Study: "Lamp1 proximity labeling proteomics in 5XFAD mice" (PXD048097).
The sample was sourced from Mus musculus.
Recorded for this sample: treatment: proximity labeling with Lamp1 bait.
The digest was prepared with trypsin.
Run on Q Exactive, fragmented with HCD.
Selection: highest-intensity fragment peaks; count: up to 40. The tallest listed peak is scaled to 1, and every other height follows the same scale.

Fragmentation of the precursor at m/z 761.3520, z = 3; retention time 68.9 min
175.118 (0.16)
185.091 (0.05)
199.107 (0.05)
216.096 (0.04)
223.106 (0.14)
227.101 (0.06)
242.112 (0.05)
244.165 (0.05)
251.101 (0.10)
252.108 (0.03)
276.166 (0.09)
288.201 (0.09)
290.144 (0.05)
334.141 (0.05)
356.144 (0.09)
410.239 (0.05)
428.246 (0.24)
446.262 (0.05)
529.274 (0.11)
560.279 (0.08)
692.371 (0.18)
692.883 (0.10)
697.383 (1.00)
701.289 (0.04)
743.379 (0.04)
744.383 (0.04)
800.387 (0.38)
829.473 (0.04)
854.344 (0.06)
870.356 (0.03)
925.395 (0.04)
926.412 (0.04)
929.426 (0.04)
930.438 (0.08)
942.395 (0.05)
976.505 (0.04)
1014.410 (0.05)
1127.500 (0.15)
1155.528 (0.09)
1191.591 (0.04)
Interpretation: SYTPDHPSELPEEPSSPQER (good, 90%)
PTMs: none; Precursor mass error: +9.1 ppm; Intensity explained: 33%; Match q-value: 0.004; Protein: Microtubule-associated protein 2 (Map2, P20357); Residues the ladder does not order: S1-Y2, T3-H6, P7-E9, P11-E12, P14-S16, P17-E19
Fragment matches: y(1) = 175.118, a(2) = 223.106, b(2) = 251.101, b(3)-H2O = 334.141, int. PEE = 356.144, y(4) = 529.274, b(6) = 701.289, y(7) = 800.387, y(8) = 929.426, b(9) = 1014.410, b(10) = 1127.500, y(10) = 1155.528